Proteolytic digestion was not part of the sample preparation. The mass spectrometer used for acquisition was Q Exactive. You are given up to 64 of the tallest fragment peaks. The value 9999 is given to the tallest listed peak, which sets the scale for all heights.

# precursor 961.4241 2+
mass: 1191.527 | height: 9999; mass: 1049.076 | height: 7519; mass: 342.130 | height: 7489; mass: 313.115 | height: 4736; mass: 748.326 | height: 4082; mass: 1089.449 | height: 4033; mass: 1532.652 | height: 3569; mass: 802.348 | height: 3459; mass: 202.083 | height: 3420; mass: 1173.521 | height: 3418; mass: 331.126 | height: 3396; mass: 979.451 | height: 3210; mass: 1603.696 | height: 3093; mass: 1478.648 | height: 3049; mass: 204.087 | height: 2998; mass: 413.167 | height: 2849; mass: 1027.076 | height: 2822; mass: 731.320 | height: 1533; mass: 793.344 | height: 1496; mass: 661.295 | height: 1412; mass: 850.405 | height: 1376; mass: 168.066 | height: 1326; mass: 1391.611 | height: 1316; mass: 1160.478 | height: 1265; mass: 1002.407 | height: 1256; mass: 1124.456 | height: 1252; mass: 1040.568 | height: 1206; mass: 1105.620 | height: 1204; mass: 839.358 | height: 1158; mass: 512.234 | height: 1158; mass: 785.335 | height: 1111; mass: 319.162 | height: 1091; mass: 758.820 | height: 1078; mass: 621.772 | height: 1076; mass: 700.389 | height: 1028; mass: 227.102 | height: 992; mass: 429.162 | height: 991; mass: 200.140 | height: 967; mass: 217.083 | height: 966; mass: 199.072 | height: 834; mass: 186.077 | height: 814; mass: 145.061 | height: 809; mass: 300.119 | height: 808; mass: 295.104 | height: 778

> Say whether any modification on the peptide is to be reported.
No, none.

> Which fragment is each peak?
319.16 -> y4 | 731.32 -> y8 | 1391.61 -> y13 | 1478.65 -> y14 | 217.08 -> b2 | 331.13 -> b3 | 850.41 -> b7 | 979.45 -> b8 | 1191.53 -> b10 | 1532.65 -> b13 | 1603.70 -> b14 | 802.35 -> b14^2+ | 145.06 -> y2-18 | 202.08 -> y3-18 | 199.07 -> b2-18 | 313.12 -> b3-18 | 1173.52 -> b10-18 | 793.34 -> b14-18^2+ | 227.10 -> internal-EP | 342.13 -> internal-EPD | 413.17 -> internal-PEDA | 512.23 -> internal-PEDAV

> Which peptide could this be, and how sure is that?
ESNLSYREPDPEDAVGGS (99%)